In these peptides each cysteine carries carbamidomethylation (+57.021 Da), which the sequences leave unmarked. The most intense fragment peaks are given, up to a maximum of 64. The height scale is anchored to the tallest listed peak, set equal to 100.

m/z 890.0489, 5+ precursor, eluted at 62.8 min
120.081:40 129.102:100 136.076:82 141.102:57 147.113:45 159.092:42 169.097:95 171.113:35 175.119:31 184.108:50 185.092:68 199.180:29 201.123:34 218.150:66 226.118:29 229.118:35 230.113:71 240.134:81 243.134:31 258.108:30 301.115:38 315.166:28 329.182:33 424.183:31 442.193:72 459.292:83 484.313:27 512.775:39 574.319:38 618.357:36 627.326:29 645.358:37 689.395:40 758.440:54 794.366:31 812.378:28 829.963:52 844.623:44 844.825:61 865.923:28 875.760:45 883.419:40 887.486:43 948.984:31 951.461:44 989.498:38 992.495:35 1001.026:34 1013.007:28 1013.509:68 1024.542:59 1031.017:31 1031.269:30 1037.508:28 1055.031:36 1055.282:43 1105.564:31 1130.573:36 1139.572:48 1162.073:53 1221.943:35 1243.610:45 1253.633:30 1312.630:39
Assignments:
129.102 y1-H2O
136.076 immonium Y
147.113 y1
201.123 y2-NH3
218.150 y2
230.113 b3
240.134 int PAA
329.182 y3-NH3
442.193 int PAASD
459.292 y4
484.313 int KEIL
512.775 y9^2+
574.319 y5
645.358 y6
758.440 y7
887.486 y8
1024.542 y9
1139.572 y10
1162.073 y20^2+
1243.610 y21^2+
Interpretation: GATPAASDIQEAKEILVEHYDNIEQKIDDIDHEIADLQAK
Assignment confidence: 90%
Alternatives: none
Modifications: none
Elemental formula: C192H305N51O70
Error: +4.6 ppm
Share of listed intensity explained: 39%
Bonds covered: 12 of 39
Precursor neutral mass: 4445.208 Da
Residues the ladder does not order: G1-T3, P4-H19, D21-I30, L37-Q38

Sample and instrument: Source organism: Escherichia coli. Sample conditions: run type: fraction series; strain: K12; material: cells; treatment: photo-leucine labelling and in-cell UV crosslinking; dose: 0.75 mM photo-leucine; time: 22 h growth; medium: M9 minimal medium with 0.2% glucose; extract: membrane fraction, crosslinked peptides enriched by SCX and SEC; fraction: SCX20_SEC6. The digest was prepared with trypsin. For these measurements the instrument was Orbitrap Fusion Lumos.